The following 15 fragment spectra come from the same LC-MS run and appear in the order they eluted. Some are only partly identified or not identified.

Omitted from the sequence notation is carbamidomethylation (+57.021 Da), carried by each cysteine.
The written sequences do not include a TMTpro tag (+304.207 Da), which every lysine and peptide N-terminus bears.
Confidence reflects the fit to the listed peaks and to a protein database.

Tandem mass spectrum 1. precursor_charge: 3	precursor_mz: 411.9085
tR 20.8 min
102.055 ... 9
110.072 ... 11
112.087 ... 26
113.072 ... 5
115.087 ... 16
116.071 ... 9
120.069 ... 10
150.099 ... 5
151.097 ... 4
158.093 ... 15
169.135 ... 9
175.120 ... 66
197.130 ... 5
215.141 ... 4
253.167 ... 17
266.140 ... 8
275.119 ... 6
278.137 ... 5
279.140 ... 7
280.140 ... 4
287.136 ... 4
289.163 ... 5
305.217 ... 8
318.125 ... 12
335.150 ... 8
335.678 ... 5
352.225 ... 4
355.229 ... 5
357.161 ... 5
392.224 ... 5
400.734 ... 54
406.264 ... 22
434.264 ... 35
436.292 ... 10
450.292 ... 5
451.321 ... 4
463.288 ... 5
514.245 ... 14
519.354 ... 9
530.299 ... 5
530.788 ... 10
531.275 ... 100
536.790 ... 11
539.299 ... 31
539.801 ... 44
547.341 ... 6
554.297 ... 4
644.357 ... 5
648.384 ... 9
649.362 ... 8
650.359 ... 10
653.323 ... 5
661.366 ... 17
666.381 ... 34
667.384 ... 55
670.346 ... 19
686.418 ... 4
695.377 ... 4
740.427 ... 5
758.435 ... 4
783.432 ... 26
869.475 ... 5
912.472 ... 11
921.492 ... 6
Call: EIRPVCR, 0.65
Annotated peaks: y_1 175.120 | y_2 335.150 | y_4 531.275 | y_4^2+ 266.140 | y_6^2+ 400.734 | b_1 434.264 | b_2 547.341 | b_3^2+ 352.225 | b_5^2+ 450.292 | b_6^2+ 530.299 | y_1-NH3 158.093 | y_2-NH3 318.125 | y_4-NH3 514.245 | y_5-NH3 670.346 | y_5-NH3^2+ 335.678 | y_6-NH3 783.432 | y_6-NH3^2+ 392.224 | b_3-NH3 686.418 | a_1 406.264 | a_2 519.354 | internal PV-CO 169.135 | internal PV 197.130 | internal PVC 357.161 | Imm-E 102.055 | Imm-R-NH3 112.087 | whole tag 305.217

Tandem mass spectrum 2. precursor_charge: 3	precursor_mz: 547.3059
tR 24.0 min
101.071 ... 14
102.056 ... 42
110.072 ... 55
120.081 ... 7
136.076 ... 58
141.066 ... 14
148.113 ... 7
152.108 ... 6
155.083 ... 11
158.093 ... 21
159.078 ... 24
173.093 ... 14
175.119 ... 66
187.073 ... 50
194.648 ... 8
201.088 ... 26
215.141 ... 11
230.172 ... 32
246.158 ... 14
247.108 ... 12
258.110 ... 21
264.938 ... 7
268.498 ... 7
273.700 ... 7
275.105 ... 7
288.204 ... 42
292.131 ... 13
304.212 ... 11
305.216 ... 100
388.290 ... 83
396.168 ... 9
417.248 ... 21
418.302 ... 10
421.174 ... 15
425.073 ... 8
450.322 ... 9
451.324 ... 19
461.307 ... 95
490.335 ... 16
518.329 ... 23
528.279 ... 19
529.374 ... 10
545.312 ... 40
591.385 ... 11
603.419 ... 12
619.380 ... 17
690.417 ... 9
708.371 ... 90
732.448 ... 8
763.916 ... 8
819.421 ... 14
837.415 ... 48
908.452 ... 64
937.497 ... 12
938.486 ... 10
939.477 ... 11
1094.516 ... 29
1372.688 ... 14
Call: not identified

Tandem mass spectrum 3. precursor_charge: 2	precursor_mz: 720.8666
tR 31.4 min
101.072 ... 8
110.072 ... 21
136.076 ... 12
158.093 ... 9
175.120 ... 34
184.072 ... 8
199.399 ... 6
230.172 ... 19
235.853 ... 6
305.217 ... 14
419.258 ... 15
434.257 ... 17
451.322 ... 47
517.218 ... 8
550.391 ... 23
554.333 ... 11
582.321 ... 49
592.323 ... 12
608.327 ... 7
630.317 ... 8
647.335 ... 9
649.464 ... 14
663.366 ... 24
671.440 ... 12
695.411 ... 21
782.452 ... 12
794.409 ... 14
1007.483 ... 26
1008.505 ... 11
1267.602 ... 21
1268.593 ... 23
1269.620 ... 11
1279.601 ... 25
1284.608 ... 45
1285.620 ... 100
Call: ESAAMLNNMR, 0.75
Annotated peaks: y_1 175.120 | y_5 647.335 | y_9 1007.483 | b_1 434.257 | b_3 592.323 | b_4 663.366 | b_5 794.409 | y_1-NH3 158.093 | y_4-NH3 517.218 | whole tag 305.217

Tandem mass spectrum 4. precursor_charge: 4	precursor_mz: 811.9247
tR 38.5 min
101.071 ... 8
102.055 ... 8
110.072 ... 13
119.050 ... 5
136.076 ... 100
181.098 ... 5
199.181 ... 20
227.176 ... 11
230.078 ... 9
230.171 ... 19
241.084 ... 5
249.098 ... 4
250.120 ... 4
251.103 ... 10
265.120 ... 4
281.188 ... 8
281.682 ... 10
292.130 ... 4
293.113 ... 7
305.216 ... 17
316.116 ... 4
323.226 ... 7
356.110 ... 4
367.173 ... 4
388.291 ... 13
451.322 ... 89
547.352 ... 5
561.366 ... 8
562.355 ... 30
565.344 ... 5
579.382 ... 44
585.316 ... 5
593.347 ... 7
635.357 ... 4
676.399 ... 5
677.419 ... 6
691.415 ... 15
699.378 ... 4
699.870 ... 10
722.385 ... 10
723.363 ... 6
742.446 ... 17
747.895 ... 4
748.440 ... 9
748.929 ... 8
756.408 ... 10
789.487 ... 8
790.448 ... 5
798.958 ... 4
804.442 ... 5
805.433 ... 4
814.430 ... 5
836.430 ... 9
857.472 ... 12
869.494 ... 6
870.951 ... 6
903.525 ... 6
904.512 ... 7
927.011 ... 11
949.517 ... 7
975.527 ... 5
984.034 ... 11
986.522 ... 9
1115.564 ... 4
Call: no peptide assigned

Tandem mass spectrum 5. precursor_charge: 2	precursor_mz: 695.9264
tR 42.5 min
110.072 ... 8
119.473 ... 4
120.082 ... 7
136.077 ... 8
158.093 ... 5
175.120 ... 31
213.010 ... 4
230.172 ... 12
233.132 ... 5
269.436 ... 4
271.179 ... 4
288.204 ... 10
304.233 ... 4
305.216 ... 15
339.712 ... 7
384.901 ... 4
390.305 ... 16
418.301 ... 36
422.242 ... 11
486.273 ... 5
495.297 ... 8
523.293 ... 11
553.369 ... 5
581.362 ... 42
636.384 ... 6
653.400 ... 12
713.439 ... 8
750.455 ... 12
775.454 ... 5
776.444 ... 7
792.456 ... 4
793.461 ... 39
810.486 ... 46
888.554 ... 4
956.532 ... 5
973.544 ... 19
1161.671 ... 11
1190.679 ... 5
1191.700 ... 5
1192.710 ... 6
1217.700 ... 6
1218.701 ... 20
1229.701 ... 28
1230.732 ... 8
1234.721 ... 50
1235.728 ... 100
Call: LYPPLNTIR, 0.95
Elemental formula: C59[13C]7H108N14[15N]2O16 | Error: +5.6 ppm
Annotated peaks: y_1 175.120 | y_2 288.204 | y_6 713.439 | y_7 810.486 | y_8 973.544 | b_1 418.301 | b_2 581.362 | b_5 888.554 | y_1-NH3 158.093 | y_2-NH3 271.179 | y_4-NH3 486.273 | y_7-NH3 793.461 | y_8-NH3 956.532 | a_1 390.305 | a_2 553.369 | internal PPLN 422.242 | internal PPLNT 523.293 | Imm-Y 136.077 | whole tag 305.216

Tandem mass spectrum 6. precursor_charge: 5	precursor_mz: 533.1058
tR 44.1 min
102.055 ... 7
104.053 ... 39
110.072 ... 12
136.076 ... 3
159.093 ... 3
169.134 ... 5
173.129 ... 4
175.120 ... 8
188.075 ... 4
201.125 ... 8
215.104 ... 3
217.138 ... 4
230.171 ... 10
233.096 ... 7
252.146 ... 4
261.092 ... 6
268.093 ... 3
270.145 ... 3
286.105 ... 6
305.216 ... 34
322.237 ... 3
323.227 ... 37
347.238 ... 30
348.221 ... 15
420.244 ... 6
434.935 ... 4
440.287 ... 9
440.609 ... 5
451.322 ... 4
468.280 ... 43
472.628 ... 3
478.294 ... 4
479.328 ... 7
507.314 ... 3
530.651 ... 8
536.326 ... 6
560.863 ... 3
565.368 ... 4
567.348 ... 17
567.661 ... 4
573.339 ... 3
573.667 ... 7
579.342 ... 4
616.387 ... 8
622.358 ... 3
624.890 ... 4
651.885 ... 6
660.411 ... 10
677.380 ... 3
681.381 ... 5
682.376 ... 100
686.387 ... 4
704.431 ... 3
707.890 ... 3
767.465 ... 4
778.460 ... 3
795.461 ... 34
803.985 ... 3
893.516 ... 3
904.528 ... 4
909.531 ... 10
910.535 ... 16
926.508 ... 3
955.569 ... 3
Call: not identified

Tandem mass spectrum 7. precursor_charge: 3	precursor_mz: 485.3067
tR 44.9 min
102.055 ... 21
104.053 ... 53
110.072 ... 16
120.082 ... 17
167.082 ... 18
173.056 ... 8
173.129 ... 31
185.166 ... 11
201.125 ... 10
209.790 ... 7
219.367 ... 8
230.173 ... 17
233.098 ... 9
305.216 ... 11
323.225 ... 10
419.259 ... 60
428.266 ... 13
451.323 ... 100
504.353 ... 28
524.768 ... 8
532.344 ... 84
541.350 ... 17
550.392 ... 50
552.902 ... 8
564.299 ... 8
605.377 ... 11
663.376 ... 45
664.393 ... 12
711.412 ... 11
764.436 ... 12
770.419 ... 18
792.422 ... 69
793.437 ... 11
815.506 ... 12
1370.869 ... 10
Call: not identified

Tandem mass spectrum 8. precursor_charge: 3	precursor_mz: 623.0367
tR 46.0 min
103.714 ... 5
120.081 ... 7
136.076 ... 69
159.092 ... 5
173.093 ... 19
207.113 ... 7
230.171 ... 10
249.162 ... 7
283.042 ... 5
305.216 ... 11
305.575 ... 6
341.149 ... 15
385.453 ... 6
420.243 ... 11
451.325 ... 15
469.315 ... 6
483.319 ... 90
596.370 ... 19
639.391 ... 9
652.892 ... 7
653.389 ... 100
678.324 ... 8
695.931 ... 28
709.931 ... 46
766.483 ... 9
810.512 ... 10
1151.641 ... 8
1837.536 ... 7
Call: none found

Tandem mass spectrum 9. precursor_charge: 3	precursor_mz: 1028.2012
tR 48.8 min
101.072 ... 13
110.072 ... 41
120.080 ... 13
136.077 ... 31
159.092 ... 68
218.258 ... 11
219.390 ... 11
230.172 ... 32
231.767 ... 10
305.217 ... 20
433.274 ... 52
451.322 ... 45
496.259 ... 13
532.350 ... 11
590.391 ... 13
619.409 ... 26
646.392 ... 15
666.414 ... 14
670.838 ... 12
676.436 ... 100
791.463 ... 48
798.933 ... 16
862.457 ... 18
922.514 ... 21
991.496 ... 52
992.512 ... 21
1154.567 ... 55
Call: unassigned

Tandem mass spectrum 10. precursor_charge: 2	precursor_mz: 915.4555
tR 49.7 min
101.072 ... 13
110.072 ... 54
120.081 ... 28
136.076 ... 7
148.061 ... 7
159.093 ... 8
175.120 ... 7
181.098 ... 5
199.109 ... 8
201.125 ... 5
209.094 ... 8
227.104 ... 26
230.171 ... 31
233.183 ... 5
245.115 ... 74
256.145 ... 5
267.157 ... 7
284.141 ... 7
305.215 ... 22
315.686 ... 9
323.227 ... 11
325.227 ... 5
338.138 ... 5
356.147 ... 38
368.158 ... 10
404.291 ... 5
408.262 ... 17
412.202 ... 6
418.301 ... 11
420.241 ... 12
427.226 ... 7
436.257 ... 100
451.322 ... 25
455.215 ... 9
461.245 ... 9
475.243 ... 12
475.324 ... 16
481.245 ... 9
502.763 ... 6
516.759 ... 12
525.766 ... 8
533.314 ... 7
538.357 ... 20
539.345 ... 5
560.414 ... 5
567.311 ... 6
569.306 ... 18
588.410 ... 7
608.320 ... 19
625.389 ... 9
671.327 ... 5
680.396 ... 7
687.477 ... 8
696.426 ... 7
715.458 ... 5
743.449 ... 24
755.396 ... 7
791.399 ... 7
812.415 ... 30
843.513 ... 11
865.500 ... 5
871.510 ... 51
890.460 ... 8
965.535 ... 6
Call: MPPLQPEEVMEPE, 0.80
Annotated peaks: y_1 148.061 | y_2 245.115 | b_1 436.257 | b_2 533.314 | b_4 743.449 | b_5 871.510 | y_2-H2O 227.104 | y_3-H2O 356.147 | a_1 408.262 | a_4 715.458 | a_5 843.513 | internal PEEV 455.215 | Imm-Q 101.072 | whole tag 305.215

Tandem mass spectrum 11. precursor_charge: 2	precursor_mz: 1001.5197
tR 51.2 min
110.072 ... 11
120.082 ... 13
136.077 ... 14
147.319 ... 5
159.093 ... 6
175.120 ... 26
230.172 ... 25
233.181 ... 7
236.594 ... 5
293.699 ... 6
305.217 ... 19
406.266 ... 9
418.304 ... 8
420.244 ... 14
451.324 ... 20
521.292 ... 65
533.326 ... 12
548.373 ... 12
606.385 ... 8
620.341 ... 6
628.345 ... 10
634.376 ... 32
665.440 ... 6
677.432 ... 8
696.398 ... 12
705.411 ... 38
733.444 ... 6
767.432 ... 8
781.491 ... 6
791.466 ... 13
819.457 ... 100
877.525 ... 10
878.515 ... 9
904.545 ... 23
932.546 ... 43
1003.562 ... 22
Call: not identified

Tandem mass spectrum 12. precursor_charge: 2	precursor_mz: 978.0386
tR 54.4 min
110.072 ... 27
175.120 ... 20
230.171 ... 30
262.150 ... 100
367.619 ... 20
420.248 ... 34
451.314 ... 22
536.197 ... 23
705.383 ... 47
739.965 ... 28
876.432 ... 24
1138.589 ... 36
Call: not identified

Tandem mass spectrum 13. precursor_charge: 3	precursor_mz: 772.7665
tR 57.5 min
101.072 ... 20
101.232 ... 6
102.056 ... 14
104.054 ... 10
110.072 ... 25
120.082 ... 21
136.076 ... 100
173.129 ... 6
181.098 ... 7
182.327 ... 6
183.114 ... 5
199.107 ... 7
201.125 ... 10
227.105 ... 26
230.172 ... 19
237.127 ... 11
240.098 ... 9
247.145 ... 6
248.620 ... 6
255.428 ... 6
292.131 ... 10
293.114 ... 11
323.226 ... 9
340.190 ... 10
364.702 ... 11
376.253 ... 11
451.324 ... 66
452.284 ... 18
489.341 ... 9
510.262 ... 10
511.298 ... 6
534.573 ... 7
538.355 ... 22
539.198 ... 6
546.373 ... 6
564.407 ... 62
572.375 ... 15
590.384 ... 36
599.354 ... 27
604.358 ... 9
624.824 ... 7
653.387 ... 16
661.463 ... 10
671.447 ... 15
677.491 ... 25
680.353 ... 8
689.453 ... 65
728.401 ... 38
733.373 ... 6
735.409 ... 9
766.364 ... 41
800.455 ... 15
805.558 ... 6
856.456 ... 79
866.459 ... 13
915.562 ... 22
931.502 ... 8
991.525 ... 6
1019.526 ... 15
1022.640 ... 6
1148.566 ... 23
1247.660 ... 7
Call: FFEQYEVTYQILK, 0.99
Elemental formula: C99[13C]14H168N18[15N]4O29 | Error: +3.4 ppm
Annotated peaks: y_1 451.324 | y_2 564.407 | y_3 677.491 | y_4 805.558 | b_1 452.284 | b_2 599.354 | b_3 728.401 | b_4 856.456 | b_5 1019.526 | b_6 1148.566 | a_5 991.525 | internal VT-CO 173.129 | internal VT-H2O 183.114 | internal VT 201.125 | internal QY 292.131 | internal YE 293.114 | Imm-Q 101.072 | Imm-E 102.056 | Imm-F 120.082 | Imm-Y 136.076

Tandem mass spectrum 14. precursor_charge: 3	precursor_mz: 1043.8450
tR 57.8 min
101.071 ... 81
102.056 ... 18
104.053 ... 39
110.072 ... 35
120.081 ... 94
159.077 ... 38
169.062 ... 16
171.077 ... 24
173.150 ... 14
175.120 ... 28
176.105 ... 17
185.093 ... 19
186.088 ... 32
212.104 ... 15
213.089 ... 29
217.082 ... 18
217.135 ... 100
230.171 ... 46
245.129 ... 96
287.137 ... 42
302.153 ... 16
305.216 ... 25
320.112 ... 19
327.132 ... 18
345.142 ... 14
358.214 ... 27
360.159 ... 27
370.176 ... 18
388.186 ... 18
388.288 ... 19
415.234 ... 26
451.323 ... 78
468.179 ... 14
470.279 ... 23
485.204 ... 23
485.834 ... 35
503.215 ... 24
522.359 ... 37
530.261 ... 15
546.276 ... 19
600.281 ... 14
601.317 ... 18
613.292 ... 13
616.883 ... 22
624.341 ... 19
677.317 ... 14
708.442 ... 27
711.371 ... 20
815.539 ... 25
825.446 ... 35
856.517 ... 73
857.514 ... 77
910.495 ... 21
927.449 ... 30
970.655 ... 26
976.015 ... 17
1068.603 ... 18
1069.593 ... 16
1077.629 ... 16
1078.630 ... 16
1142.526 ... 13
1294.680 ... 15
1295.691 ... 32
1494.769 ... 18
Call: no peptide assigned

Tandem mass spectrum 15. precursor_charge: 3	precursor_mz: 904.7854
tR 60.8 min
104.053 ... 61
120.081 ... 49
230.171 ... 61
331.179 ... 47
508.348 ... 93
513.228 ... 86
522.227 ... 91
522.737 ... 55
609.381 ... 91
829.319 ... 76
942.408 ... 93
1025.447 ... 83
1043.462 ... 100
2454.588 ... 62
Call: no confident match

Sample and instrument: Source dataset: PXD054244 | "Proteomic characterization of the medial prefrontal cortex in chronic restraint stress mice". Species of origin: Mus musculus. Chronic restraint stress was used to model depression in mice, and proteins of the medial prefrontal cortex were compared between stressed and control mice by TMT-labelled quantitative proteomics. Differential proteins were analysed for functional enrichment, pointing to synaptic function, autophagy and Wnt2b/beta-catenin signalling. Sample details: material: medial prefrontal cortex. Protease: trypsin. Source instrument: Orbitrap Fusion Lumos.